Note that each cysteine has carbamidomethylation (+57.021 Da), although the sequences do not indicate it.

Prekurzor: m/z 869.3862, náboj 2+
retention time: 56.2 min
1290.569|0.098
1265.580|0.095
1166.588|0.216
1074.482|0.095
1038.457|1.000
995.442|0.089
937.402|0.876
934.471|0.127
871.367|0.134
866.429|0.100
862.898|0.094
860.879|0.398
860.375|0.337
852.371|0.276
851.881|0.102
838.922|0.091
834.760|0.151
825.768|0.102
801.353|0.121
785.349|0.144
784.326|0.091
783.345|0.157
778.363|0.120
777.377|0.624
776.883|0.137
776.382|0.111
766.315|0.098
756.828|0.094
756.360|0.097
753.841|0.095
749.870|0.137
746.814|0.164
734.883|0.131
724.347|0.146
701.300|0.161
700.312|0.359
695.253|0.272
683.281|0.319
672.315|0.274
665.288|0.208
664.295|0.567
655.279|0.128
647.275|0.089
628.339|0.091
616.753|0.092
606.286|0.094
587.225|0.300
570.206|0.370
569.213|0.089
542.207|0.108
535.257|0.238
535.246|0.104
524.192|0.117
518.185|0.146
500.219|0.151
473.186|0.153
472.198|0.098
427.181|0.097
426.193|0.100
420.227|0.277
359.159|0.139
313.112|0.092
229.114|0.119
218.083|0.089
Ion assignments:
y8	1038.46
y7	937.40
y6	777.38
y5	664.30
p-NH3^2+	860.88
b5-NH3	570.21
b6	700.31
p-H2O^2+	860.38
b6-NH3	683.28
b5	587.23
y3	420.23
a6	672.32
y4	535.26
y12-NH3^2+	746.81
b7-H2O	783.35
b4	473.19
b7	801.35
b2	229.11
b9	1074.48
y10	1265.58
b7-NH3	784.33
b5-H2O	569.21
y5-NH3	647.28
Likeliest peptide: IDEDNLTCLEDLCK
Probability correct: 99%
Not ruled out: n/a
Theoretical neutral mass: 1736.7597 Da | Cleavages seen: 9 of 13 | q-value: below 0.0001 | Protein's organism: Homo sapiens | Measured neutral mass: 1736.758 Da | Stretches of unproven order: I1-D2, E3-D4, L12-K14

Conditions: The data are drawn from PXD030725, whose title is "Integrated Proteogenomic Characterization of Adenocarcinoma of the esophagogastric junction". In terms of species, the sample is from Homo sapiens. The sample: material: esophagogastric junction tissue. The peptides come from proteins digested with trypsin. The peptides were measured on autoflex.